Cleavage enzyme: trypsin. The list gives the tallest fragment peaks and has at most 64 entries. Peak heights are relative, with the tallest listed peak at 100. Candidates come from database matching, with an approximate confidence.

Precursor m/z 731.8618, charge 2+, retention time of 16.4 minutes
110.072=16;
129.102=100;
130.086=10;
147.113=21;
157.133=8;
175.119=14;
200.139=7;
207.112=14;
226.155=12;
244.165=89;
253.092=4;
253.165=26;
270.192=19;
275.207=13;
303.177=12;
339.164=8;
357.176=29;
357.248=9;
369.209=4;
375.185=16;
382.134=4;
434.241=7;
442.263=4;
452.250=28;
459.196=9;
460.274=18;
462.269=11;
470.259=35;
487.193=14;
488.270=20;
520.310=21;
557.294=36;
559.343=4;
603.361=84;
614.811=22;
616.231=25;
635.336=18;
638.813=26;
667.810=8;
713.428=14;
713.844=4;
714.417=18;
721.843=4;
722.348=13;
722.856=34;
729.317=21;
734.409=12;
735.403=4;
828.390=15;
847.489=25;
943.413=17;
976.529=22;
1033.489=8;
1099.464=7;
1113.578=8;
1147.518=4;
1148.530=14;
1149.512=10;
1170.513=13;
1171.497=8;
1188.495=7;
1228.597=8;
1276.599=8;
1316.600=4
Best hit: AYDHELVDSSAKK, 0.99
PTMs: none
Molecular formula: C63H99N17O23
Precursor error: -0.6 ppm
Explained intensity: 46%
Backbone bonds with an ion: 9 of 12
Ion assignments:
110.072	imm(H)
129.102	y_1-H2O
130.086	y_1-NH3
147.113	y_1
207.112	a_2
275.207	y_2
382.134	DHE internal
459.196	a_4
487.193	b_4
520.310	y_5
557.294	y_10²⁺
614.811	y_11²⁺
616.231	b_5
635.336	y_6
722.856	parent-H2O²⁺
729.317	b_6
734.409	y_7
828.390	b_7
847.489	y_8
943.413	b_8
976.529	y_9
1099.464	b_10-H2O
1113.578	y_10
1170.513	b_11-H2O
1188.495	b_11
1228.597	y_11
1316.600	b_12